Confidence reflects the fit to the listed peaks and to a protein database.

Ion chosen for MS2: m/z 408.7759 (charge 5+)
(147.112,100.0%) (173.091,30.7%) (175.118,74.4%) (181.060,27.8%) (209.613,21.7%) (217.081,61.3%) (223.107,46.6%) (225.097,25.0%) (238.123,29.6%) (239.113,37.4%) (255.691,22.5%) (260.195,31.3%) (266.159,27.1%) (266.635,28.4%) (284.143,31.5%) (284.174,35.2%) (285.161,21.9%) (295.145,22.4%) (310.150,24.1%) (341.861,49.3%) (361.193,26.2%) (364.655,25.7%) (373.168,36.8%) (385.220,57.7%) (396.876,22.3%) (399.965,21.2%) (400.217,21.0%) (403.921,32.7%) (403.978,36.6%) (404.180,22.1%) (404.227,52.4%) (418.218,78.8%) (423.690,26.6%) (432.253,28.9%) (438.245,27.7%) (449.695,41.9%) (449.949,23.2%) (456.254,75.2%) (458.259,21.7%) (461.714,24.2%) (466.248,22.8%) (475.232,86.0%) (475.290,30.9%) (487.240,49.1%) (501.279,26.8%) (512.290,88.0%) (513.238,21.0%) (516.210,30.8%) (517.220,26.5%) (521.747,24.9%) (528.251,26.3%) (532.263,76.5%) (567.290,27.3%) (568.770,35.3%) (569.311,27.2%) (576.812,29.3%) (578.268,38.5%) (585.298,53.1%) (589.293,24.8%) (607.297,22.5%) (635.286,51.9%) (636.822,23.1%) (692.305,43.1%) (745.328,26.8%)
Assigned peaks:
147.112 → y1 +K
284.174 → y2 +H
385.220 → y3 +T
456.254 → y4 +A
585.298 → y5 +E
745.328 → y6 +C(cam)
373.168 → y6(2+)
423.690 → y7(2+) +T
404.180 → y10(3+) +NSY
516.210 → b8(2+)
266.159 → y2-H2O
438.245 → y4-H2O
567.290 → y5-H2O
284.143 → y5-H2O(2+)
364.655 → y6-NH3(2+)
217.081 → a2
310.150 → internal-ATH
Hits:
#1 DEYERHNSYTC(cam)EATHK (prob. 99%)
Modifications: carbamidomethylation on C11 | Chemical formula: C84H122N26O32S | Calculated mass: 2038.8439 Da | Precursor error: -0.4 ppm | Bonds covered: 9 of 15 | Organism: Mus musculus | Measured neutral mass: 2038.843 Da | Order not shown by the fragments: D1-H6, N7-S8

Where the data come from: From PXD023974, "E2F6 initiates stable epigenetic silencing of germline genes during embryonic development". The sample comes from Mus musculus. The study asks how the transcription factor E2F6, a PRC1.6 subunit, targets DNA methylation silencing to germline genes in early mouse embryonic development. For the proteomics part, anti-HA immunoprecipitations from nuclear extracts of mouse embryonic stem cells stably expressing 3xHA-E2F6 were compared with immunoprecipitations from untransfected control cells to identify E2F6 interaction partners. Recorded for this sample: strain: E14TG2a embryonic stem cells; material: nuclear extract; genotype: 3xHA-E2F6 expressing; treatment: anti-HA immunoprecipitation. Spectrometer: Q Exactive Plus.